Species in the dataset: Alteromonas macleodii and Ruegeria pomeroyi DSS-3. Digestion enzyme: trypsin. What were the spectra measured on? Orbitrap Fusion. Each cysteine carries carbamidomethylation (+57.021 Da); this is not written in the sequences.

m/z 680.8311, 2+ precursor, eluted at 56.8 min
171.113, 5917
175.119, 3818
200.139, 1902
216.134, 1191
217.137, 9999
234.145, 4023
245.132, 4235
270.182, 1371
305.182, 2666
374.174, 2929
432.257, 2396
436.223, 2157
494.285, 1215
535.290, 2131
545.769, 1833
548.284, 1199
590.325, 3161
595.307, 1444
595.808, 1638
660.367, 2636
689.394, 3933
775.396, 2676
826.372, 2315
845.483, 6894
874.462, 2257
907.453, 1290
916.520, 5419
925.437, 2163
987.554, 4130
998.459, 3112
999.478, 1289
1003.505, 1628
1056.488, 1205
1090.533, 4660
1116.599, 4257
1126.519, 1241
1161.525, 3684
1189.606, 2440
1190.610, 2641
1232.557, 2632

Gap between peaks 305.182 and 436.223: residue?
The gap amounts to 131.041; the matching residue is methionine (M) at residue mass 131.040.

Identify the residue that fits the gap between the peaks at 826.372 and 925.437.
The observed gap, 99.065, agrees with the residue mass of valine (V), 99.068.

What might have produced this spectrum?
KAYGGAYDVMASK (very high)

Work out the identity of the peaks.
b2: 200.139
y2-H2O: 216.134
y2: 234.145
y3: 305.182
y4: 436.223
y5: 535.290
b6: 548.284
b8: 826.372
b9: 925.437
y10: 998.459
b10: 1056.488
y11: 1161.525
y12: 1232.557
Likely also present: MLEAAGVVGKTER, charge 2, m/z 680.86; its peaks: y1 175.119, b2 245.132, b3 374.174, y5 590.325, y6 689.394, y8 845.483, y9 916.520, y10 987.554, y11 1116.599